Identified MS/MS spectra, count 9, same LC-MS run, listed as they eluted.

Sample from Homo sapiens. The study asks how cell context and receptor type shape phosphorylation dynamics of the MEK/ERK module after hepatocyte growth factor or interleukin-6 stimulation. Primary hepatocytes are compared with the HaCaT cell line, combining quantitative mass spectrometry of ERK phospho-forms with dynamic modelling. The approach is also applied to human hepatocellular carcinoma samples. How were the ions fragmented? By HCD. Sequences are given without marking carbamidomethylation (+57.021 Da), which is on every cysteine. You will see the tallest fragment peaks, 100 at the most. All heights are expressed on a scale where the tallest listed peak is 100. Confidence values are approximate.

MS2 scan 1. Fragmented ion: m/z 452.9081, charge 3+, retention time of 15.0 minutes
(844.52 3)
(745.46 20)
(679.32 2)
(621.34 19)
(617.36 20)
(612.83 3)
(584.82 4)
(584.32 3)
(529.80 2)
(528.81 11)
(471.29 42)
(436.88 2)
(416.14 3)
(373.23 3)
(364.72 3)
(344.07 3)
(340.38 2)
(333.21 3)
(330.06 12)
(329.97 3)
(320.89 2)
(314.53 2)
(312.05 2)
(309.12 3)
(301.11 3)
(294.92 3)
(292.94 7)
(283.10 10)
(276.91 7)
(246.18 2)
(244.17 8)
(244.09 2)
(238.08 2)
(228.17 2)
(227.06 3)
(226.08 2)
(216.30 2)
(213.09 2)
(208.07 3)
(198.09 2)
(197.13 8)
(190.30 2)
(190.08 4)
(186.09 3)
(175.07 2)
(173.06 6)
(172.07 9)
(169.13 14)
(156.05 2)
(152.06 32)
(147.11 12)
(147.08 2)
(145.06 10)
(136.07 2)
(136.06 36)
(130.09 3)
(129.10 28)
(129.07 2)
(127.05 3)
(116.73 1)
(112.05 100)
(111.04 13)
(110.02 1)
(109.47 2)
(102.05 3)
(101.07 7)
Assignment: N(deam)GQDPVKGQVSVK, probability 0.98
Modified residues: deamidation on N1
Chemical formula: C57H97N17O21
Monoisotopic mass: 1355.7045 Da
Protein's organism: Homo sapiens
Assignments: 471.29: y9++, 129.10: y1-H2O, 745.46: y7, 617.36: y6, 621.34: y12++, 147.11: y1, 528.81: y10++, 145.06: a2, 283.10: b3-H2O, 101.07: imm Q, 173.06: b2, 301.11: b3, 364.72: y7-NH3++, 130.09: y1-NH3, 333.21: y3, 416.14: b4, 373.23: y7++, 612.83: y12-NH3++, 584.32: y11-NH3++, 844.52: y8, 246.18: y2, 228.17: y2-H2O

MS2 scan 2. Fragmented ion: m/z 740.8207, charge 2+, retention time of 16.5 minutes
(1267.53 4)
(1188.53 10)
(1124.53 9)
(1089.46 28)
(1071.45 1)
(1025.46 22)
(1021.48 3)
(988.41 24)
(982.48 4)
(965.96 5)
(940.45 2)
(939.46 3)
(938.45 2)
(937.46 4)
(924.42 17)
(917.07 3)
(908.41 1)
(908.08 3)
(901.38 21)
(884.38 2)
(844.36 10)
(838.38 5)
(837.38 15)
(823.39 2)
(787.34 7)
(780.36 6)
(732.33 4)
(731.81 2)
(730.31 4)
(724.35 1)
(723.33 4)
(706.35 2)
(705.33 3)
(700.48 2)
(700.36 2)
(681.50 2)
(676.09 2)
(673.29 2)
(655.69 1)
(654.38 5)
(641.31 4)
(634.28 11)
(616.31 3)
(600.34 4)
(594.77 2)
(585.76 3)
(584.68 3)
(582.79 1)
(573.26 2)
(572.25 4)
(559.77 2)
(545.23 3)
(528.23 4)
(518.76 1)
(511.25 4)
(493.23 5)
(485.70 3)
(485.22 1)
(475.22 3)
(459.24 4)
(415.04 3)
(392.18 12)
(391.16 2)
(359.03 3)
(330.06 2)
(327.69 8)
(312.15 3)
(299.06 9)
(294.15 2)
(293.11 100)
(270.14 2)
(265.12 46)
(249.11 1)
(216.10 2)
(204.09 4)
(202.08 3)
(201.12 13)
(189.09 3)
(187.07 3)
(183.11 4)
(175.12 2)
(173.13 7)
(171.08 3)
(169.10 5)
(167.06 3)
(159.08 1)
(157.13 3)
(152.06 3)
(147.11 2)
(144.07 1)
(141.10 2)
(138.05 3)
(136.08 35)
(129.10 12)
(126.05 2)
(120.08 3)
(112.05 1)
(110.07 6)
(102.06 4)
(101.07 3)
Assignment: YEVTSGGGGTSRM(ox)Y, probability 0.99
Modified residues: oxidation on M13
Chemical formula: C61H93N17O24S
Monoisotopic mass: 1479.6300 Da
Protein's organism: Homo sapiens
Assignments: 293.11: b2, 265.12: a2, 136.08: imm Y, 1089.46: y11, 988.41: y10, 1025.46: y11-CH4SO, 901.38: y9, 924.42: y10-CH4SO, 837.38: y9-CH4SO, 201.12: internal-VT, 392.18: b3, 844.36: y8, 1188.53: y12, 1124.53: y12-CH4SO, 787.34: y7, 173.13: internal-VT-CO, 780.36: y8-CH4SO, 493.23: b4, 102.06: imm E, 730.31: y6, 572.25: y4, 183.11: internal-VT-H2O, 545.23: y11++, 475.22: b4-H2O, 189.09: internal-TS, 585.76: y12-H2O++, 171.08: internal-TS-H2O, 485.70: y10-H2O++, 731.81: parent-H2O++, 594.77: y12++, 673.29: y5, 216.10: internal-GGT, 485.22: y3, 1071.45: y11-H2O, 159.08: internal-GT

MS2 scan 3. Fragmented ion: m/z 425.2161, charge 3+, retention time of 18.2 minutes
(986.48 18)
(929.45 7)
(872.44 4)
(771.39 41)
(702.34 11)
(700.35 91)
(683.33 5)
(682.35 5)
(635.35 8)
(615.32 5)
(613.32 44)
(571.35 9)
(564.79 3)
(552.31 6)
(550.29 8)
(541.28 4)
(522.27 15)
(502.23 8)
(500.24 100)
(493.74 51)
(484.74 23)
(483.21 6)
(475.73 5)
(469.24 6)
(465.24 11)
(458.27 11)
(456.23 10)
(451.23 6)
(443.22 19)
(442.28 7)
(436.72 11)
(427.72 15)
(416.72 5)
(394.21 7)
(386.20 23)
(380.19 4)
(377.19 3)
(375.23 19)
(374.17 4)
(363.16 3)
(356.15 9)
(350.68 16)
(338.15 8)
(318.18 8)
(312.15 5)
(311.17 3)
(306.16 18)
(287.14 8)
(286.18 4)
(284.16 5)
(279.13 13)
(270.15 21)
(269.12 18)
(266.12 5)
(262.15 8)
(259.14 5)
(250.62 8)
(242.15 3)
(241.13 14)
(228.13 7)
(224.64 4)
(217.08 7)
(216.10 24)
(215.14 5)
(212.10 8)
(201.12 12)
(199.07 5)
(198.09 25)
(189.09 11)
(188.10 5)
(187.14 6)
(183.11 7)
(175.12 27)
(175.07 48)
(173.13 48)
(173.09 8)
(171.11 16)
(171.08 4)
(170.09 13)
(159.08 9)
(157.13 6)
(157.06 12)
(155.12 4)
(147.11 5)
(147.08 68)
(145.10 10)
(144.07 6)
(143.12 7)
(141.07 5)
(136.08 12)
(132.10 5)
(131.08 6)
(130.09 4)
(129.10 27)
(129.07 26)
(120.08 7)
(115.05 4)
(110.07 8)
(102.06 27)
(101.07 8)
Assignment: SSLGGTASIGHMR, probability 0.99
Modified residues: none
Chemical formula: C51H88N18O18S
Monoisotopic mass: 1272.6245 Da
Protein's organism: Homo sapiens
Assignments: 500.24: y4, 700.35: y6, 147.08: a2, 493.74: y10++, 173.13: internal-SL-CO, 175.07: b2, 613.32: y5, 771.39: y7, 175.12: y1, 198.09: internal-GGT-H2O, 216.10: internal-GGT, 484.74: b11++, 386.20: y7++, 270.15: b3-H2O, 443.22: y3, 986.48: y10, 306.16: y2, 171.11: internal-LG, 350.68: y6++, 427.72: y8-H2O++, 157.06: b2-H2O, 201.12: internal-SL, 436.72: y8++, 465.24: y9++, 145.10: internal-TA-CO, 456.23: y9-H2O++, 159.08: internal-GT, 173.09: internal-TA, 287.14: internal-GGTA, 550.29: y11++, 110.07: imm H, 250.62: y4++, 143.12: internal-LG-CO, 183.11: internal-SL-H2O, 929.45: y9, 228.13: internal-LGG, 483.21: y4-NH3, 131.08: internal-GT-CO, 141.07: internal-GT-H2O, 475.73: b11-H2O++, 683.33: y6-NH3, 682.35: y6-H2O, 541.28: y11-H2O++, 872.44: y8, 115.05: internal-GG, 377.19: y7-H2O++

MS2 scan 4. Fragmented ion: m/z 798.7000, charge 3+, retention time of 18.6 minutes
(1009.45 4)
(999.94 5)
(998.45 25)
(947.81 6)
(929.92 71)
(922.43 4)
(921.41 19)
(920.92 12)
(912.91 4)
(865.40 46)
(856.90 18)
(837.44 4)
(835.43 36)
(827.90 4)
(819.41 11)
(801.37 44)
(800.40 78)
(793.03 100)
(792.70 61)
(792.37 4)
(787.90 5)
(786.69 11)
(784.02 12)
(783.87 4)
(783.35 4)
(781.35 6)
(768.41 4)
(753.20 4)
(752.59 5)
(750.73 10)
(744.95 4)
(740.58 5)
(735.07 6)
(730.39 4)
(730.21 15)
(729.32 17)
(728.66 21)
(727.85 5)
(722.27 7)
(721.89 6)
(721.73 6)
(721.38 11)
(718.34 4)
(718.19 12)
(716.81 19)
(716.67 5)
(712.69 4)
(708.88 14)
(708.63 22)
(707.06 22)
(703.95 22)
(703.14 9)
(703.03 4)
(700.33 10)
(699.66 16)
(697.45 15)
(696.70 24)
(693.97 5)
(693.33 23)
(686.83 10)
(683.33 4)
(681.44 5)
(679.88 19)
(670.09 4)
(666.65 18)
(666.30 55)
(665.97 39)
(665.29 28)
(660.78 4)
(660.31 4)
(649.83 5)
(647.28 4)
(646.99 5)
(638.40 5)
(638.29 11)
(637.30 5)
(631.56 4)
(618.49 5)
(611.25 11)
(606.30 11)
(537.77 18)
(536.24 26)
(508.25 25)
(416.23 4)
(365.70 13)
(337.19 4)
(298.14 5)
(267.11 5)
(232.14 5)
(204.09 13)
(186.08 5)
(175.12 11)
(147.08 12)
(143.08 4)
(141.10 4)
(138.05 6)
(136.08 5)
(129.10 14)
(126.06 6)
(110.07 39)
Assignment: (pyro)-QVSTHEQSESSHGWTGPSTRGR, probability 0.99
Modified residues: cyclisation to pyroglutamate on the N-terminus
Chemical formula: C98H148N34O37
Monoisotopic mass: 2393.0745 Da
Protein's organism: Homo sapiens
Assignments: 793.03: parent-NH3+++, 929.92: y17++, 792.70: parent-H2O+++, 865.40: y16++, 801.37: y15++, 110.07: imm H, 665.29: b6, 536.24: b5, 998.45: y18++, 508.25: a5, 693.33: y13++, 728.66: y20+++, 921.41: y17-NH3++, 537.77: y10++, 856.90: y16-NH3++, 699.66: y19+++, 365.70: y7++, 920.92: y17-H2O++, 175.12: y1, 606.30: y11++, 298.14: b3, 649.83: y12++, 232.14: y2, 267.11: internal-HE, 337.19: y6++, 660.78: b12++, 792.37: y15-H2O++, 416.23: y8++, 730.39: y7, 647.28: b6-H2O

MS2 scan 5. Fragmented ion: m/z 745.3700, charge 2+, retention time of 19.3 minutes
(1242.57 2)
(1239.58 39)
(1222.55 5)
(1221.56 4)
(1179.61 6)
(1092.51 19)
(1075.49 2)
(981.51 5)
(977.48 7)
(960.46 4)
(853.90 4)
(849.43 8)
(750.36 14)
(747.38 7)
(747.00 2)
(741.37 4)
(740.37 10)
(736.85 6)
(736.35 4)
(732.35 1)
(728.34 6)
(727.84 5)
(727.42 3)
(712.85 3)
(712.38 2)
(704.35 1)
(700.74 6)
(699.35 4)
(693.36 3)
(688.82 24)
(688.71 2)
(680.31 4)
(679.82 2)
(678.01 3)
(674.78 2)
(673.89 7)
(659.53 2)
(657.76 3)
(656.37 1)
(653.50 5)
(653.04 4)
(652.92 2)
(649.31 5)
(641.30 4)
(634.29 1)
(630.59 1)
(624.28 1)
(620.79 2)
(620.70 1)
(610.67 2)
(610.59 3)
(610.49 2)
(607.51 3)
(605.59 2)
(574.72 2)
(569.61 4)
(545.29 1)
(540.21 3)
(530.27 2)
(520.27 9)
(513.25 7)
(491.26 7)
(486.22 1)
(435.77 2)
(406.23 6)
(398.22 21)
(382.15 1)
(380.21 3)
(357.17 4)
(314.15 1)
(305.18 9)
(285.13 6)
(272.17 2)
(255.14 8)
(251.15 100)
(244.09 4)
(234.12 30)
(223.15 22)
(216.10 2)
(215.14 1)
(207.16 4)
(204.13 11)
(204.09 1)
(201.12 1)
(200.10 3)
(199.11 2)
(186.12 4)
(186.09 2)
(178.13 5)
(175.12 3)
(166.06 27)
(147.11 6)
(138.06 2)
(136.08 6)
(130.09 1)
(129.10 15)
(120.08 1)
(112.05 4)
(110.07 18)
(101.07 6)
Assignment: LHFDQVTENTTGK, probability 0.99
Modified residues: none
Chemical formula: C64H100N18O23
Monoisotopic mass: 1488.7209 Da
Protein's organism: Homo sapiens
Assignments: 251.15: b2, 1239.58: y11, 688.82: y12++, 223.15: a2, 398.22: b3, 1092.51: y10, 110.07: imm H, 129.10: y1-H2O, 750.36: y7, 204.13: y2, 740.37: b6, 520.27: y5, 305.18: y3, 849.43: y8, 977.48: y9, 513.25: b4, 101.07: imm Q, 406.23: y4, 147.11: y1, 285.13: internal-HF, 736.85: parent-NH3++, 649.31: y6, 1222.55: y11-NH3, 244.09: internal-DQ, 960.46: y9-NH3, 680.31: y12-NH3++, 186.12: y2-H2O, 641.30: b5, 1221.56: y11-H2O, 380.21: b3-H2O, 216.10: internal-NT, 712.38: a6, 679.82: y12-H2O++, 1075.49: y10-NH3, 120.08: imm F, 130.09: y1-NH3, 201.12: internal-VT, 732.35: y7-H2O

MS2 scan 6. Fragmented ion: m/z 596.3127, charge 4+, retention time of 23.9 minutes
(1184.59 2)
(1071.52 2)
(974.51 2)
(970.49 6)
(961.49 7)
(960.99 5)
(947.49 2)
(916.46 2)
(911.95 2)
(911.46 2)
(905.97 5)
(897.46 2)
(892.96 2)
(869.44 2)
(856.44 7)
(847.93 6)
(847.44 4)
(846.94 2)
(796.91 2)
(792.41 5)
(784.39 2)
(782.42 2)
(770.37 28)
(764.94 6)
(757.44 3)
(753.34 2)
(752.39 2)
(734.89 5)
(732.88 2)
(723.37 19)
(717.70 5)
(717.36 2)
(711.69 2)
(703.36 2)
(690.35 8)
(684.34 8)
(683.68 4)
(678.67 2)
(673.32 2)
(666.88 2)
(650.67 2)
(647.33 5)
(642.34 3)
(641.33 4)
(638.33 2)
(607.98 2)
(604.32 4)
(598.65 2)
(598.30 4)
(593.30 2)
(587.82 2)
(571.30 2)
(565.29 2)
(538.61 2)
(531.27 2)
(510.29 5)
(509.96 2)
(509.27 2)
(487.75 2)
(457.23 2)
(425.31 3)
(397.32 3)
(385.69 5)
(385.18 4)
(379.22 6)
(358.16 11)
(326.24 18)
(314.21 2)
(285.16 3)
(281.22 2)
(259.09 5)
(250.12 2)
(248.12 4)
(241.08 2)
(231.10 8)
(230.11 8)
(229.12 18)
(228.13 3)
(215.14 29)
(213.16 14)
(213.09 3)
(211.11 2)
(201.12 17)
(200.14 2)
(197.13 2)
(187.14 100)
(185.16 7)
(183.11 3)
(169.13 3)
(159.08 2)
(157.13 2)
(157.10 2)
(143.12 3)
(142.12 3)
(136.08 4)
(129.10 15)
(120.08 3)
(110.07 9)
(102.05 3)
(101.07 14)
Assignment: TIVEEVQDGKVISSREQVHQT, probability 0.99
Modified residues: none
Chemical formula: C100H168N30O37
Monoisotopic mass: 2381.2187 Da
Protein's organism: Homo sapiens
Assignments: 187.14: a2, 215.14: b2, 723.37: y19+++, 229.12: internal-VE, 201.12: internal-IS, 101.07: imm Q, 213.16: internal-IV, 358.16: internal-VEE, 110.07: imm H, 690.35: y18+++, 231.10: y2-NH3, 230.11: y2-H2O, 856.44: y15++, 961.49: y17-H2O++, 185.16: internal-IV-CO, 847.93: y15-NH3++, 970.49: y17++, 647.33: y17+++, 259.09: internal-EE, 905.97: y16++, 734.89: y13++, 792.41: y14++, 385.18: y3, 604.32: y16+++, 248.12: y2, 847.44: y15-H2O++, 102.05: y1-H2O, 183.11: internal-IS-H2O, 228.13: internal-VQ, 642.34: y11++, 457.23: internal-VEEV, 200.14: internal-VQ-CO, 241.08: internal-EE-H2O, 197.13: b2-H2O, 314.21: b3, 571.30: y15+++, 1071.52: y9, 211.11: internal-VE-H2O, 897.46: y7, 1184.59: y10

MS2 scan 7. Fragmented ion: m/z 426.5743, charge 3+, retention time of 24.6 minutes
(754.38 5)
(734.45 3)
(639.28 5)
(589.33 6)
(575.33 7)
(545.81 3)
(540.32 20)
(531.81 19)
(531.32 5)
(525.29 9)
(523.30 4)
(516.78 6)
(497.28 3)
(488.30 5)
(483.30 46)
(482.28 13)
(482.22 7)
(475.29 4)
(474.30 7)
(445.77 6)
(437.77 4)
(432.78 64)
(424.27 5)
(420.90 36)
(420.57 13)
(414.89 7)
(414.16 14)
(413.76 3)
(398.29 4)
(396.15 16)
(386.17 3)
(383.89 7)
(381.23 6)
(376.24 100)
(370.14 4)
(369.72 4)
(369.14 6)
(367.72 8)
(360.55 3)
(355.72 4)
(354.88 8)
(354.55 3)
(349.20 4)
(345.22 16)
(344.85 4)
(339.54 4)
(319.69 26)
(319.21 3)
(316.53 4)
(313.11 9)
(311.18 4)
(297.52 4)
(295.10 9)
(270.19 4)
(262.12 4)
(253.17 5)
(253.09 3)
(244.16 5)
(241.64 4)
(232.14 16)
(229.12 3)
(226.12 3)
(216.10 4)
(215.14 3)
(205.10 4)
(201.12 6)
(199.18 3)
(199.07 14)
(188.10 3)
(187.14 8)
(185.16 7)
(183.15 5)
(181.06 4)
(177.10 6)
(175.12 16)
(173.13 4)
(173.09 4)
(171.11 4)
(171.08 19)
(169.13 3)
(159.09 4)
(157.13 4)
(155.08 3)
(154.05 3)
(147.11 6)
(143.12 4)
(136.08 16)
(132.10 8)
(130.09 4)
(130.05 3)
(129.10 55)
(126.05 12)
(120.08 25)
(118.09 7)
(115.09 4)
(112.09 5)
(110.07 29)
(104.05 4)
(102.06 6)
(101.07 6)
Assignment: (pyro)-QSNTILRHLGR, probability 0.99
Modified residues: cyclisation to pyroglutamate on the N-terminus
Chemical formula: C54H92N20O16
Monoisotopic mass: 1276.7000 Da
Protein's organism: Homo sapiens
Assignments: 376.24: y6++, 432.78: y7++, 483.30: y8++, 420.90: parent-NH3+++, 110.07: imm H, 319.69: y5++, 540.32: y9++, 531.81: y9-NH3++, 171.08: a2, 232.14: y2, 396.15: b4-H2O, 345.22: y3, 175.12: y1, 414.16: b4, 199.07: b2, 482.28: y4, 420.57: parent-H2O+++, 295.10: b3-H2O, 313.11: b3, 187.14: internal-TI-CO, 367.72: y6-NH3++, 474.30: y8-H2O++, 575.33: y10-NH3++, 101.07: imm Q, 112.09: imm R-NH3, 531.32: y9-H2O++, 424.27: y7-NH3++, 143.12: internal-LG-CO, 181.06: b2-H2O, 311.18: y5-NH3++, 216.10: internal-NT, 241.64: y4++, 270.19: internal-LR, 171.11: internal-LG, 215.14: internal-TI, 386.17: a4, 188.10: internal-NT-CO, 360.55: y9+++

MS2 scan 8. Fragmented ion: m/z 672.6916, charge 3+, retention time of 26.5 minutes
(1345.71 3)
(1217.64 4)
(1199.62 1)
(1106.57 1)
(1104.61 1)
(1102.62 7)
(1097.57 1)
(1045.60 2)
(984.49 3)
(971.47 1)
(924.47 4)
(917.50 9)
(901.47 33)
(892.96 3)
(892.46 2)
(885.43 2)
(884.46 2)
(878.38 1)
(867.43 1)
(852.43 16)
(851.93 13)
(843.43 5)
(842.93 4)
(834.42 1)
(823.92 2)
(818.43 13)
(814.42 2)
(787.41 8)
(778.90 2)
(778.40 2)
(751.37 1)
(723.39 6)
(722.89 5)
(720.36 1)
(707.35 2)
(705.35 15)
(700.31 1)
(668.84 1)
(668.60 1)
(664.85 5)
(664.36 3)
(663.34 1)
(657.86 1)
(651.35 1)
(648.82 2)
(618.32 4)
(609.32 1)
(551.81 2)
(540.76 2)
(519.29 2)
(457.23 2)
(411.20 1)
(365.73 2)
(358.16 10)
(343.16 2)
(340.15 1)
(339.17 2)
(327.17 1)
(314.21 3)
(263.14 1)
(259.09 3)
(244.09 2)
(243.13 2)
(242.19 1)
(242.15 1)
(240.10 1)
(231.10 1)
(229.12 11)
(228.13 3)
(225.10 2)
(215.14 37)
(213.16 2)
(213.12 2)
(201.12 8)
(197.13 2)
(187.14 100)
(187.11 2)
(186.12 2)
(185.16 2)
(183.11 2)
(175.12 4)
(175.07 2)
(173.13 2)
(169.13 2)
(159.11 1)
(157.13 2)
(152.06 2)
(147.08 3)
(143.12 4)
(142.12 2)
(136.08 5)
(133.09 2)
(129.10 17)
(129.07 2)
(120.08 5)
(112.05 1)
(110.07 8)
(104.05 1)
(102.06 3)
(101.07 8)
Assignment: TIVEEVQDGKVISSREQV, probability 0.99
Modified residues: none
Chemical formula: C85H146N24O32
Monoisotopic mass: 2015.0535 Da
Protein's organism: Homo sapiens
Assignments: 187.14: a2, 215.14: b2, 901.47: y16++, 852.43: y15++ iso1, 705.35: y6, 851.93: y15++, 818.43: y7, 229.12: y2-NH3, 358.16: y3-NH3, 917.50: y8, 787.41: y14++, 201.12: internal-IS, 101.07: imm Q, 1102.62: y10, 723.39: y13++ iso1, 664.85: y12-NH3++, 722.89: y13++, 843.43: y15-NH3++, 842.93: y15-H2O++, 1217.64: y11, 618.32: y5, 314.21: b3, 259.09: internal-EE, 664.36: y12-H2O++, 102.06: imm E, 228.13: y2-H2O, 892.96: y16-NH3++, 147.08: internal-SS-CO, 1345.71: y12, 244.09: internal-QD, 778.90: y14-NH3++, 457.23: internal-VEEV, 185.16: internal-IV-CO, 173.13: internal-IS-CO, 778.40: y14-H2O++, 186.12: internal-GK, 213.16: internal-IV, 197.13: b2-H2O, 175.07: internal-SS, 1045.60: y9, 892.46: y16-H2O++, 551.81: y10++, 343.16: internal-VQD, 183.11: internal-IS-H2O, 231.10: internal-EE-CO, 609.32: y11++, 971.47: b9

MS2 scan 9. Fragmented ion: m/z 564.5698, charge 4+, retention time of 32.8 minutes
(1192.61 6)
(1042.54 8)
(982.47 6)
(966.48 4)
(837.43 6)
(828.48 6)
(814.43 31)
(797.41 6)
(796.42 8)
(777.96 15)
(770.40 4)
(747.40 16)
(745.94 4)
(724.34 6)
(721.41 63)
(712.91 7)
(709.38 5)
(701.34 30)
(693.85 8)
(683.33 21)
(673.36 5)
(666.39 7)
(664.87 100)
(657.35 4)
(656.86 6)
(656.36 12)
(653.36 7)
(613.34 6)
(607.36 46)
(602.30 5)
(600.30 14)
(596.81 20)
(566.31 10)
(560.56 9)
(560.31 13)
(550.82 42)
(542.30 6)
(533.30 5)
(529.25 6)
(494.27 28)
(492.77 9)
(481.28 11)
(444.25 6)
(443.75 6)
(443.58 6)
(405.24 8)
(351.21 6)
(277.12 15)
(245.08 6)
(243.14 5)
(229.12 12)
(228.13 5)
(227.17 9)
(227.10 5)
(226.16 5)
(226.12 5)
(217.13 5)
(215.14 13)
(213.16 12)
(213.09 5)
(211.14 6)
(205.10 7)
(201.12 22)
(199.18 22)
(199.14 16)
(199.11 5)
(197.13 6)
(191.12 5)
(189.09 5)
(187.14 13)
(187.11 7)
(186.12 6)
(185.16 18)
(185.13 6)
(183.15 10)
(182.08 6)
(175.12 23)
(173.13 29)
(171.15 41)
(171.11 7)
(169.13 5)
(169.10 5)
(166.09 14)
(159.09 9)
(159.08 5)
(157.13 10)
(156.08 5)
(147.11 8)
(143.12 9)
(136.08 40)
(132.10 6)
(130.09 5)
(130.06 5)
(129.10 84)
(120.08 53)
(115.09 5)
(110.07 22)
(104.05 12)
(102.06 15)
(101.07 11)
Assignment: KGVDEATIIDILTKRNNAQR, probability 0.99
Modified residues: none
Chemical formula: C95H167N31O32
Monoisotopic mass: 2254.2393 Da
Protein's organism: Homo sapiens
Assignments: 664.87: y11++, 721.41: y12++, 607.36: y10++, 550.82: y9++, 814.43: b8, 701.34: b7, 494.27: y8++, 175.12: y1, 683.33: b7-H2O, 102.06: imm E, 777.96: y13++, 600.30: b6, 560.31: parent-NH3++++, 656.36: y11-NH3++, 481.28: y12+++, 101.07: imm Q, 560.56: parent-NH3++++ iso1, 796.42: b8-H2O, 1042.54: b10, 405.24: y10+++, 712.91: y12-NH3++, 797.41: b8-NH3, 529.25: b5, 542.30: y9-NH3++, 443.58: y11+++, 444.25: y7++ iso1, 443.75: y7++, 186.12: b2, 828.48: y14++, 602.30: y5, 169.10: b2-NH3